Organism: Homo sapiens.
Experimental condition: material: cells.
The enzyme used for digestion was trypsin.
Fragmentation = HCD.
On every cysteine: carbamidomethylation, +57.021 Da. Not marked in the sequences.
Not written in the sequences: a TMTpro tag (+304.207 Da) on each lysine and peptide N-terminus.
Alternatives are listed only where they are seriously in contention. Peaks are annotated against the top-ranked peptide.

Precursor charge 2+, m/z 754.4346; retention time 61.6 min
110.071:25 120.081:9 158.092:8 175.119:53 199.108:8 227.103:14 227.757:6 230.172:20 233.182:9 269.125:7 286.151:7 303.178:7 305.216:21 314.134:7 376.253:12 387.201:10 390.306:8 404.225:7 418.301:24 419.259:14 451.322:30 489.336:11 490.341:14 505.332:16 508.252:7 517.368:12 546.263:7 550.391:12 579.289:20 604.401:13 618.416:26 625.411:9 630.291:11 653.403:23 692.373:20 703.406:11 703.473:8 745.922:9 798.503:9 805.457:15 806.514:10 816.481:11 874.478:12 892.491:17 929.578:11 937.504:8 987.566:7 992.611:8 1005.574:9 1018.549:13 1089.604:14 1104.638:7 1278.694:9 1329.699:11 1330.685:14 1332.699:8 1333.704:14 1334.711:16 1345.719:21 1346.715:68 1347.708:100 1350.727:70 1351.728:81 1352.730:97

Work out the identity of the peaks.
y1 +R (175.119); y2 +Q (303.178); y3 +T (404.225); y6 +SLV (703.406); y8 +II (929.578); y9 +C (1089.604); b1 +N (419.259); b2 +C (579.289); b3 +I (692.373); b4 +I (805.457); b5 +S (892.491); b6 +L (1005.574); b7 +V (1104.638); y1-NH3 (158.092); y2-NH3 (286.151); y3-NH3 (387.201); b5-H2O (874.478); b6-H2O (987.566); prec-NH3^2 (745.922); intact tag (305.216)

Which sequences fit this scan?
NCIISLVTQR [99%]

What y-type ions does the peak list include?
y1, y2, y3, y6, y8 and y9.

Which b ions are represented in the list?
b1, b2, b3, b4, b5, b6 and b7.

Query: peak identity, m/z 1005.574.
For m/z 1005.574, the assignment is b6: the first 6 residues (NCIISL), charge 1+.

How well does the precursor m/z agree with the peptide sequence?
Referenced to the computed m/z of 754.4329, the error is +2.2 ppm.